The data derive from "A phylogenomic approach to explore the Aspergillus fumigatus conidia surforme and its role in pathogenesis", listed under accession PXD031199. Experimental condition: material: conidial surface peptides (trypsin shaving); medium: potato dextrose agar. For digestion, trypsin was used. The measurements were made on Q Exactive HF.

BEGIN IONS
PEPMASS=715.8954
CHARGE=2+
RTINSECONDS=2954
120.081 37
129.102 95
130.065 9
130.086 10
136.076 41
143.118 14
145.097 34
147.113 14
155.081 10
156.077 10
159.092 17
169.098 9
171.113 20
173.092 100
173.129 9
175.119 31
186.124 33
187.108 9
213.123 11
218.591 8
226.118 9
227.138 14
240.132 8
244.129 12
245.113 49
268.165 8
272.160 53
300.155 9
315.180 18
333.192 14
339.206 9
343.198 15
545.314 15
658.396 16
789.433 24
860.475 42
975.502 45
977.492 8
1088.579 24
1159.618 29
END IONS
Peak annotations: 175.12 y1+, 545.31 y4+, 658.40 y5+, 789.43 y6+, 860.48 y7+, 975.50 y8+, 1088.58 y9+, 1159.62 y10+, 173.09 b2+, 272.16 b3+, 343.20 b4+, 155.08 b2-H2O+, 145.10 a2+, 143.12 int. AV-CO, 171.11 int. AV, 300.16 int. ALD
Match: TAVALDAMLNQKR (confident)
Elemental formula: C60H107N19O19S | Calculated mass: 1429.7711 Da | Mass error: +3.6 ppm | Matched intensity: 51% | Bonds covered: 9 of 12 | Observed mass: 1429.776 Da